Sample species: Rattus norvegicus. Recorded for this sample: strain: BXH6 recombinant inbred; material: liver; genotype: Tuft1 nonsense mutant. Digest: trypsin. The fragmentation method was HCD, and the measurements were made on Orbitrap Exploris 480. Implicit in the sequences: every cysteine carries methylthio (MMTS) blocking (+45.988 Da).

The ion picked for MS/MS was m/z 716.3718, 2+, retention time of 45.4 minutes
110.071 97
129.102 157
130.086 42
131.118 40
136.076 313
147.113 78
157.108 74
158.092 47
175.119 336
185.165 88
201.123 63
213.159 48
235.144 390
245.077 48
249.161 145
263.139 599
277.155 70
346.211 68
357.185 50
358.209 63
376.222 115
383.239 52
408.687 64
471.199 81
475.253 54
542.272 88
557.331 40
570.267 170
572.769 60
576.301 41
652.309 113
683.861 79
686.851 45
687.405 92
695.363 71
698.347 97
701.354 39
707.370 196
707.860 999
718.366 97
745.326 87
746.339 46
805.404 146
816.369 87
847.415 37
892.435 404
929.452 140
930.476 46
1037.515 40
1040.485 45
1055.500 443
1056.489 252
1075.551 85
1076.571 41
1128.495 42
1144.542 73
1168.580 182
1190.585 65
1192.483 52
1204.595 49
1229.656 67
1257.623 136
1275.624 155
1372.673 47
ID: RAEMQEAIQSLR
Confidence: firm
PTMs: none
Elemental formula: C58H102N20O20S
Calculated mass: 1430.7300 Da
Mass error: -0.7 ppm
Bond coverage: 8 of 11
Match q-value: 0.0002
Protein's organism: Rattus norvegicus
Neutral mass: 1430.729 Da
Stretches of unproven order: M4-E6, Q9-S10
Fragment matches:
110.071 97 unassigned
129.102 157 unassigned
130.086 42 unassigned
131.118 40 unassigned
136.076 313 unassigned
147.113 78 unassigned
157.108 74 y(1)-H2O
158.092 47 y(1)-NH3
175.119 336 y(1)
185.165 88 unassigned
201.123 63 unassigned
213.159 48 unassigned
235.144 390 unassigned
245.077 48 unassigned
249.161 145 unassigned
263.139 599 unassigned
277.155 70 unassigned
346.211 68 unassigned
357.185 50 b(3)
358.209 63 y(3)-NH3
376.222 115 unassigned
383.239 52 unassigned
408.687 64 b(7) 2+
471.199 81 b(4)-NH3
475.253 54 unassigned
542.272 88 unassigned
557.331 40 unassigned
570.267 170 unassigned
572.769 60 b(10) 2+
576.301 41 unassigned
652.309 113 unassigned
683.861 79 unassigned
686.851 45 unassigned
687.405 92 y(6)
695.363 71 unassigned
698.347 97 unassigned
701.354 39 unassigned
707.370 196 prec-H2O 2+
707.860 999 prec-NH3 2+
718.366 97 unassigned
745.326 87 b(6)
746.339 46 unassigned
805.404 146 unassigned
816.369 87 b(7)
847.415 37 unassigned
892.435 404 unassigned
929.452 140 b(8)
930.476 46 unassigned
1037.515 40 unassigned
1040.485 45 b(9)-NH3
1055.500 443 unassigned
1056.489 252 unassigned
1075.551 85 y(9)
1076.571 41 unassigned
1128.495 42 unassigned
1144.542 73 b(10)
1168.580 182 unassigned
1190.585 65 unassigned
1192.483 52 unassigned
1204.595 49 y(10)
1229.656 67 unassigned
1257.623 136 b(11)
1275.624 155 y(11)
1372.673 47 unassigned